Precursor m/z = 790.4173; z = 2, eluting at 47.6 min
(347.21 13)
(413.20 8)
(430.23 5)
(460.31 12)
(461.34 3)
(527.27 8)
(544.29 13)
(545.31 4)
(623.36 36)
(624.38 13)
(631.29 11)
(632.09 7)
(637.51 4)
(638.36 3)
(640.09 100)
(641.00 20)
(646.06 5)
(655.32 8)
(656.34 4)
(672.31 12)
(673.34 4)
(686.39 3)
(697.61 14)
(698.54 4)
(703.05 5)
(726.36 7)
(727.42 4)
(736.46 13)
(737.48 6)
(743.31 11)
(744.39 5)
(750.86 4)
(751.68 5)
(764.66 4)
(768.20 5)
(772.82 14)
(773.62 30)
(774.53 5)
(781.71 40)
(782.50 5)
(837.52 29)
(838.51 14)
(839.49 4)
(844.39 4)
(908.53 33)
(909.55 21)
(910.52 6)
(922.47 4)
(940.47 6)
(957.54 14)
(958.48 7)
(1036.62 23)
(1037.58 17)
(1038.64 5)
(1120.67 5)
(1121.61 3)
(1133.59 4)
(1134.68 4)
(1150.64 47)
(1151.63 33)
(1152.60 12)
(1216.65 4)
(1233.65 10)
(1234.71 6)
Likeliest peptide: WDKNQATIYIATR
Posterior probability: 99%
Monoisotopic mass: 1578.8154 Da
Matched intensity: 78%
Cleavages seen: 10 of 12
Peak assignments: 347.21 y3, 460.31 y4, 623.36 y5, 736.46 y6, 837.52 y7, 908.53 y8, 1036.62 y9, 1150.64 y10, 640.09 y11++, 697.61 y12++, 430.23 b3, 544.29 b4, 672.31 b5, 743.31 b6, 844.39 b7, 957.54 b8, 1120.67 b9, 1233.65 b10, 1133.59 y10-NH3, 413.20 b3-NH3, 527.27 b4-NH3, 655.32 b5-NH3, 726.36 b6-NH3, 940.47 b8-NH3, 1216.65 b10-NH3, 781.71 p-H2O++, 461.34 y4 isotope, 545.31 b4 isotope, 624.38 y5 isotope, 656.34 b5-NH3 isotope, 673.34 b5 isotope, 727.42 b6-NH3 isotope, 737.48 y6 isotope, 744.39 b6 isotope, 838.51 y7 isotope, 909.55 y8 isotope, 958.48 b8 isotope, 1037.58 y9 isotope, 1121.61 b9 isotope, 1151.63 y10 isotope, 1234.71 b10 isotope

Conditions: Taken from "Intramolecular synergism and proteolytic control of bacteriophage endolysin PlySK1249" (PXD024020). Species listed for the study: Streptococcus agalactiae FSL S3-026 and Streptococcus dysgalactiae subsp. equisimilis SK1249. Digestion: trypsin. Fragment masses are of low resolution, good to about 0.5 m/z.